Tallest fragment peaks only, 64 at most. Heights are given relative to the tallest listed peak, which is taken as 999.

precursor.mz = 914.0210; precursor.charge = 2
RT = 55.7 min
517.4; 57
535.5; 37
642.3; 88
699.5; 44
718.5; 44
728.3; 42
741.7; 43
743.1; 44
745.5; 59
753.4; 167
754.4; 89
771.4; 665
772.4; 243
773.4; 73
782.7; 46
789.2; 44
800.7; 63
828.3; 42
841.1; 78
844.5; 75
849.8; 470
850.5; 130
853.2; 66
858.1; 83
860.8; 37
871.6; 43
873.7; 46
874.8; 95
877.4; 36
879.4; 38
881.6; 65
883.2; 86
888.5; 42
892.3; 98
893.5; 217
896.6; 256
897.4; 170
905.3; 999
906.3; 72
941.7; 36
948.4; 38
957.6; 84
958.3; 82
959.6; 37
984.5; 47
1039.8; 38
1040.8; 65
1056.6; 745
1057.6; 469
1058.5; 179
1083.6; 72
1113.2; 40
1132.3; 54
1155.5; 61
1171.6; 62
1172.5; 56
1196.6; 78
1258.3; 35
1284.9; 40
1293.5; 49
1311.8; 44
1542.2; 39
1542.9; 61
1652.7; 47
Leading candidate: ERVGTIDVLVNNAGITR (99%)
Elemental formula: C77H135N25O26
Precursor error: +14.5 ppm
Share of listed intensity explained: 56%
Backbone bonds with an ion: 9 of 16
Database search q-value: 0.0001
Observed mass: 1826.027 Da
Order not fixed by the main ion series: R2-T5, A13-R17
Peaks accounted for:
517.4; 57 (y5)
535.5; 37 (unassigned)
642.3; 88 (unassigned)
699.5; 44 (unassigned)
718.5; 44 (unassigned)
728.3; 42 (y7-NH3)
741.7; 43 (unassigned)
743.1; 44 (unassigned)
745.5; 59 (y7)
753.4; 167 (b7-H2O)
754.4; 89 (unassigned)
771.4; 665 (b7)
772.4; 243 (b7 iso1)
773.4; 73 (unassigned)
782.7; 46 (unassigned)
789.2; 44 (unassigned)
800.7; 63 (unassigned)
828.3; 42 (unassigned)
841.1; 78 (unassigned)
844.5; 75 (y8)
849.8; 470 (y16²⁺)
850.5; 130 (unassigned)
853.2; 66 (unassigned)
858.1; 83 (unassigned)
860.8; 37 (unassigned)
871.6; 43 (unassigned)
873.7; 46 (unassigned)
874.8; 95 (unassigned)
877.4; 36 (unassigned)
879.4; 38 (unassigned)
881.6; 65 (unassigned)
883.2; 86 (unassigned)
888.5; 42 (unassigned)
892.3; 98 (unassigned)
893.5; 217 (unassigned)
896.6; 256 (unassigned)
897.4; 170 (unassigned)
905.3; 999 (precursor-H2O²⁺)
906.3; 72 (unassigned)
941.7; 36 (unassigned)
948.4; 38 (unassigned)
957.6; 84 (y9)
958.3; 82 (unassigned)
959.6; 37 (unassigned)
984.5; 47 (unassigned)
1039.8; 38 (unassigned)
1040.8; 65 (unassigned)
1056.6; 745 (y10)
1057.6; 469 (y10 iso1)
1058.5; 179 (unassigned)
1083.6; 72 (unassigned)
1113.2; 40 (unassigned)
1132.3; 54 (unassigned)
1155.5; 61 (unassigned)
1171.6; 62 (y11)
1172.5; 56 (y11 iso1)
1196.6; 78 (b11)
1258.3; 35 (unassigned)
1284.9; 40 (y12)
1293.5; 49 (unassigned)
1311.8; 44 (unassigned)
1542.2; 39 (unassigned)
1542.9; 61 (unassigned)
1652.7; 47 (unassigned)

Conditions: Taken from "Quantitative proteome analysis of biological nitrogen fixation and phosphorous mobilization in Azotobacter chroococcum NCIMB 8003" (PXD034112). Recorded for this sample: organism: Azotobacter chroococcum; strain: NCIMB 8003; material: cells. Digestion enzyme: trypsin. Setup: Orbitrap Fusion, CID. Low-resolution MS/MS; allow 0.5 m/z on fragment masses.